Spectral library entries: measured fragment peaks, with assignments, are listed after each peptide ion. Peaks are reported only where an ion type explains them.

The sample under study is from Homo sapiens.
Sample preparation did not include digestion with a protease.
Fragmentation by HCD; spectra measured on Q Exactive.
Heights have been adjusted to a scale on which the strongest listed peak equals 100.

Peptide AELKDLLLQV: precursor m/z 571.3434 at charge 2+
84.045 14 imm E-H2O
84.081 11 imm K-NH3
86.097 100 imm L/I
101.071 21 imm Q
102.055 7 imm E
118.086 8 y1
173.092 9 a2
201.087 12 b2
228.134 20 y2-H2O
229.118 20 y2-NH3
246.145 11 y2
340.259 9 LLL internal
342.202 7 y3-NH3
470.299 6 LKDL internal
557.293 4 b5
670.376 11 b6
783.461 37 b7
896.548 15 b8
Reliability: secure, 99%